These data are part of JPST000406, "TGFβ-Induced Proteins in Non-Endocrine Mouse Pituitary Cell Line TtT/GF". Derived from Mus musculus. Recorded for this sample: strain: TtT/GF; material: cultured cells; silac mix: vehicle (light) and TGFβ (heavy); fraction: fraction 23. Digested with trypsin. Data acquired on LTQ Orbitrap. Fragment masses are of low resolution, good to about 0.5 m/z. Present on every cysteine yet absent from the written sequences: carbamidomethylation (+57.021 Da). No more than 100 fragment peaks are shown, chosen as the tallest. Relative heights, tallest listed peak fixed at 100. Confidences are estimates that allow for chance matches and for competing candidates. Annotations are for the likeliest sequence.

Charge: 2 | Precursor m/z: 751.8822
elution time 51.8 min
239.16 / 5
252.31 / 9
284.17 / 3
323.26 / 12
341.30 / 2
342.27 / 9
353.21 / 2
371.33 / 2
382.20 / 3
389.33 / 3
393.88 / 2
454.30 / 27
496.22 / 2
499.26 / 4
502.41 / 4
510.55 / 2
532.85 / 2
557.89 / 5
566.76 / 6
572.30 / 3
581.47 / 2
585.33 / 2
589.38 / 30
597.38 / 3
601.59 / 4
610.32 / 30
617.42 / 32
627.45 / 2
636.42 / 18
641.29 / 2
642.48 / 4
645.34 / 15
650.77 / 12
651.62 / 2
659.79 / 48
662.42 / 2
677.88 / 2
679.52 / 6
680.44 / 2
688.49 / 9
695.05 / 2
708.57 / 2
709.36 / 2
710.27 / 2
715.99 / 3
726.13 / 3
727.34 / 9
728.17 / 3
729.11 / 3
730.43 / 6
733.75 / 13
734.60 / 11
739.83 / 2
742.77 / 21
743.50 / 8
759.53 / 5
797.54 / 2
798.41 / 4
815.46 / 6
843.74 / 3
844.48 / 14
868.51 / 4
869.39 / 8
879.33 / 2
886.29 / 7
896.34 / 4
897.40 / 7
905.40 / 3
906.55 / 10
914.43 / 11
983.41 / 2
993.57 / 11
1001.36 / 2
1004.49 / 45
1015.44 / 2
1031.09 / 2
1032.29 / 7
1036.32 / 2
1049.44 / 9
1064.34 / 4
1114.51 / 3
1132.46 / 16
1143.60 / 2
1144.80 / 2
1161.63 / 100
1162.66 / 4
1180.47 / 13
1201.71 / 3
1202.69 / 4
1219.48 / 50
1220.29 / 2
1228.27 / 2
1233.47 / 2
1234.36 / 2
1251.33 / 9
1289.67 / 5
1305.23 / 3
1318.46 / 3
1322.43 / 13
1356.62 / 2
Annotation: 252.31 -> y2 +AR(+6.02) | 323.26 -> y3 +A | 454.30 -> y4 +M | 617.42 -> y5 +Y | 730.43 -> y6 +L | 844.48 -> y7 +N | 1004.49 -> y8 +C | 1132.46 -> y9 +Q | 566.76 -> y9++ | 1219.48 -> y10 +S | 610.32 -> y10++ | 659.79 -> y11++ +V | 284.17 -> b3 +ALV | 371.33 -> b4 +S | 499.26 -> b5 +Q | 1049.44 -> b9 | 1180.47 -> b10 +M | 1322.43 -> b12 +AA | 1201.71 -> y10-H2O | 868.51 -> b8-H2O | 869.39 -> b8-NH3 | 1233.47 -> b11-H2O | 742.77 -> precursor-H2O++ | 1220.29 -> y10 isotope | 1234.36 -> b11-H2O isotope
Peptide call: ALVSQCNLYMAAR(+6.02), 99%
Mods: a heavy SILAC label on R13
Error: +1.4 ppm
Share of listed intensity explained: 45%
Protein match: Cysteine--tRNA ligase, cytoplasmic (Cars1, Q9ER72)
Position in protein: 603-615
Order not fixed by the main ion series: A1-L2